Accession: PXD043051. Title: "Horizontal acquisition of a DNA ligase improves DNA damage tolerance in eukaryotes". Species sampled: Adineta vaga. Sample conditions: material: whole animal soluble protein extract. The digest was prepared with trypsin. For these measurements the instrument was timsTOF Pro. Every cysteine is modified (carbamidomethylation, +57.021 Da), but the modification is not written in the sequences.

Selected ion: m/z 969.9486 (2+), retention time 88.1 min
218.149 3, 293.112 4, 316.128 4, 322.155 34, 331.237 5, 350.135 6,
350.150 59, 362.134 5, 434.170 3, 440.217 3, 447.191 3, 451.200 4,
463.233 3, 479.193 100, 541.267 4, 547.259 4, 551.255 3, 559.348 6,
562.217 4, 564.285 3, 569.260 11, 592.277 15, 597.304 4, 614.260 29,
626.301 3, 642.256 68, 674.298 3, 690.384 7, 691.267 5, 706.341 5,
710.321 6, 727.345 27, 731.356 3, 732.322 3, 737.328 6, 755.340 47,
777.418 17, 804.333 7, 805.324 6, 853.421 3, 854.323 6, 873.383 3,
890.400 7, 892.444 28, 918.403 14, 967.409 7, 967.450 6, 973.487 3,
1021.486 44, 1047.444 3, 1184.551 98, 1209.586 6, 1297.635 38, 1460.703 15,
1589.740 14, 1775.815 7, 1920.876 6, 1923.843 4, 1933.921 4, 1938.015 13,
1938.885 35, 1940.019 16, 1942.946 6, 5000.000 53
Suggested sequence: YWEYIYEDSMDLIAK, probability 99%
Calculated mass: 1937.8757 Da
Precursor mass error: +3.6 ppm
Bond coverage: 12 of 14
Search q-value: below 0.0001
Precursor neutral mass: 1937.883 Da
Residues whose order the peaks leave open: D11-L12, A14-K15
Assigned peaks: 218.149 [y2] | 331.237 [y3] | 559.348 [y5] | 690.384 [y6] | 777.418 [y7] | 892.444 [y8] | 1021.486 [y9] | 1184.551 [y10] | 1297.635 [y11] | 1460.703 [y12] | 1589.740 [y13] | 1775.815 [y14] | 350.150 [b2] | 479.193 [b3] | 642.256 [b4] | 755.340 [b5] | 918.403 [b6] | 1047.444 [b7] | 737.328 [b5-H2O] | 322.155 [a2] | 451.200 [a3] | 614.260 [a4] | 727.345 [a5] | 1938.885 [parent] | 293.112 [internal EY] | 316.128 [internal WE] | 440.217 [internal YIY] | 447.191 [internal SMDL] | 569.260 [internal EYIY] | 592.277 [internal WEYI]